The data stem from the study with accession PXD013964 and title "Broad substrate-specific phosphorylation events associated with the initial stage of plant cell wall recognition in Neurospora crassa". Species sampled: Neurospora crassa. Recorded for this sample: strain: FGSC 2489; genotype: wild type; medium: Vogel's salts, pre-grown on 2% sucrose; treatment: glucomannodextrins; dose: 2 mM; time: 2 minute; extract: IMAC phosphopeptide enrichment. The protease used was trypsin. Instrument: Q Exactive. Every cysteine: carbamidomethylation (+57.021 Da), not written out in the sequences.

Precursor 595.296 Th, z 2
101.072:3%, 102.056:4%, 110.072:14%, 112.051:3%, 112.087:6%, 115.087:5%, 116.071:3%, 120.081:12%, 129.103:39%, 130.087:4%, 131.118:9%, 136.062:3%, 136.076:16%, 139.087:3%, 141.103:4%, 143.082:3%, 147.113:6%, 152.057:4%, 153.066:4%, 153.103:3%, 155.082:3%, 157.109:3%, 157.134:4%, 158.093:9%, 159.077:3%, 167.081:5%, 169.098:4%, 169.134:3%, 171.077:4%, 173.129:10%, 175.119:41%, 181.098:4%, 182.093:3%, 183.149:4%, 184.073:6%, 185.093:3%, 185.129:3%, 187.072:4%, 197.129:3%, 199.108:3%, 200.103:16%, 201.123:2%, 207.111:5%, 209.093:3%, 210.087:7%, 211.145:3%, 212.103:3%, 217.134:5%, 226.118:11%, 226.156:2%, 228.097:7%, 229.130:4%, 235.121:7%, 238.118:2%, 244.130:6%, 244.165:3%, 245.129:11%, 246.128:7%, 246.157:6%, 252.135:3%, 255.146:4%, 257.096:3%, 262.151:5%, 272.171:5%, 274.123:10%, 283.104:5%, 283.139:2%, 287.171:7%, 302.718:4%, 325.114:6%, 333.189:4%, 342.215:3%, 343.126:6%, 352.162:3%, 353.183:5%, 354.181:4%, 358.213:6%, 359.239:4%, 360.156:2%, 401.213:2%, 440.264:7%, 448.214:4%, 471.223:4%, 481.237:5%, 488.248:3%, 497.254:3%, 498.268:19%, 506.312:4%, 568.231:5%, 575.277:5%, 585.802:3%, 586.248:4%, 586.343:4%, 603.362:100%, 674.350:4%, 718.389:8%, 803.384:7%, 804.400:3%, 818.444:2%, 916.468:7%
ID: LCIEVSPESR
P(correct): 0.99
PTMs: only the fixed ones; Chemical formula: C49H84N14O18S; Theoretical neutral mass: 1188.5809 Da; Matched intensity: 19%; Bond coverage: 7 of 9; Precursor neutral mass: 1188.577 Da; Stretches of unproven order: L1-C2, P7-E8
Peak labels: 175.119 (y1) | 245.129 (y2-NH3) | 274.123 (b2) | 158.093 (y1-NH3) | 803.384 (y7) | 246.128 (a2) | 916.468 (y8) | 112.087 (imm(R-NH3)) | 262.151 (y2) | 575.277 (y5) | 674.350 (y6) | 102.056 (imm(E)) | 471.223 (y4-NH3) | 157.109 (y1-H2O) | 488.248 (y4)